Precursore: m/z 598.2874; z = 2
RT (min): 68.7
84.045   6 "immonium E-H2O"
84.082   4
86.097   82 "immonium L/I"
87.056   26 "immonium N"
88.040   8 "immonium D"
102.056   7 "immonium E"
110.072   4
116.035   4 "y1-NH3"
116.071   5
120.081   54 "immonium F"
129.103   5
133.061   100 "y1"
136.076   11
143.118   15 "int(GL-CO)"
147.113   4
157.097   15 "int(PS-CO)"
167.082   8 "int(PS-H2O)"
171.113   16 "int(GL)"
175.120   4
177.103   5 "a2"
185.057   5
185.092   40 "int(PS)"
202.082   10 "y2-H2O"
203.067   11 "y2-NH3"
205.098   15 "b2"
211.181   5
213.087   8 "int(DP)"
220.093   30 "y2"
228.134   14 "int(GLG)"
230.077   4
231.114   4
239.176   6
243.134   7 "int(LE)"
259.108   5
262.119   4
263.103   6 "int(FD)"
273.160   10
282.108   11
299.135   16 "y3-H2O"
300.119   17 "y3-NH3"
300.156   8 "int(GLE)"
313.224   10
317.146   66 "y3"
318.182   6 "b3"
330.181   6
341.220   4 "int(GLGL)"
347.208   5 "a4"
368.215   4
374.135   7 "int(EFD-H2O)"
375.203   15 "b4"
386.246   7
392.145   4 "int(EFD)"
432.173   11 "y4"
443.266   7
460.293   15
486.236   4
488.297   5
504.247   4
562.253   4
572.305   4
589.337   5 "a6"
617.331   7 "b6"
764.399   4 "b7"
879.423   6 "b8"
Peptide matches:
  FGLGLEFDPSN (prob. 99%)
PTMs: none; Formula: C55H78N12O18; Theoretical neutral mass: 1194.5557 Da; Matched intensity: 81%; Measured neutral mass: 1194.560 Da; Residues whose order the peaks leave open: F1-G2, L5-E6

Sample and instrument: The protein sample was treated with trypsin for digestion. The method of fragmentation was HCD.